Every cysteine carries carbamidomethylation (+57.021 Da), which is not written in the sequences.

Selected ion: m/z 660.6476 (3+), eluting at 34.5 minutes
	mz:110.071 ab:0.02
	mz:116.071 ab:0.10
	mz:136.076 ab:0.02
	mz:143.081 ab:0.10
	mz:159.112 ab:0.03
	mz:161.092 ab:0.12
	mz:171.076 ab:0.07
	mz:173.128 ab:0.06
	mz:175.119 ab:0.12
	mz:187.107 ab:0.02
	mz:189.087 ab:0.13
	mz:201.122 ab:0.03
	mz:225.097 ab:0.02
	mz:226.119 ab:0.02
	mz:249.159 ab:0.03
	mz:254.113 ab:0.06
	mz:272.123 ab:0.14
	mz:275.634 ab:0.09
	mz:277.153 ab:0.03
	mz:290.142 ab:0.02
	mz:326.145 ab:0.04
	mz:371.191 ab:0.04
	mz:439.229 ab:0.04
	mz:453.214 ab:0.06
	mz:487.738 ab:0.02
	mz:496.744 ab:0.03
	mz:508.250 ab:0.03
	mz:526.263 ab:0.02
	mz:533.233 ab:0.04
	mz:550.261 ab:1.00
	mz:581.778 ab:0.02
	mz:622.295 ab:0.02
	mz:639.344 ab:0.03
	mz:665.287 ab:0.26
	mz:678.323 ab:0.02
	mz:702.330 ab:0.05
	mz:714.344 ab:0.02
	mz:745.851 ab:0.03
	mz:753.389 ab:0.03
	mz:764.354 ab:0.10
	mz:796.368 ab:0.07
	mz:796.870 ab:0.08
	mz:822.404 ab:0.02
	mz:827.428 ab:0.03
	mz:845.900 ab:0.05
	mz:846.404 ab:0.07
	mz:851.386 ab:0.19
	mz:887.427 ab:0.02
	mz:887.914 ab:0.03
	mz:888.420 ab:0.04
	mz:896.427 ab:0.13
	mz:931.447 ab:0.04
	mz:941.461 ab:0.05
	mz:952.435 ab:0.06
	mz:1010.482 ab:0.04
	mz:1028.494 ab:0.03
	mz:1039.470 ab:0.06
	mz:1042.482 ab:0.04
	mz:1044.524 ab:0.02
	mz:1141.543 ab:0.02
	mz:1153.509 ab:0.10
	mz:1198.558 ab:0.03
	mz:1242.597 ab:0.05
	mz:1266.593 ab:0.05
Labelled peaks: 110.071 imm. H, 136.076 imm. Y, 159.112 int SV-28, 161.092 a2, 171.076 b2-18, 173.128 int TV-28, 175.119 y1, 187.107 int SV, 189.087 b2, 201.122 int TV, 225.097 int SH, 272.123 b3-18, 275.634 y4^2, 290.142 y2, 326.145 int TSH, 371.191 b4-18, 439.229 int TSHL, 533.233 y4-17, 550.261 y4, 665.287 y5, 702.330 y12^2, 714.344 b7, 745.851 y13^2, 764.354 y6, 796.368 y14^2, 796.870 y14^2 M+1, 827.428 b8, 845.900 b16^2, 846.404 b16^2 M+1, 851.386 y7, 887.427 y16-18^2, 887.914 y16-17^2, 888.420 y16-17^2 M+1, 896.427 y16^2, 941.461 b9, 952.435 y8, 1010.482 b10-18, 1028.494 b10, 1039.470 y9, 1153.509 y10, 1198.558 b12-18, 1266.593 y11
Peptide candidates:
- STTVTSHLNSTSVDPYDR - 99%
Mods: none
Theoretical neutral mass: 1978.9232 Da
Intensity explained: 82%
Protein match: RNA-binding protein 4B (RBM4B, Q9BQ04)
Protein positions: 256-273
Organism: Homo sapiens
Measured neutral mass: 1978.921 Da

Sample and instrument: The sample is from Homo sapiens. The spectra were recorded with HCD fragmentation.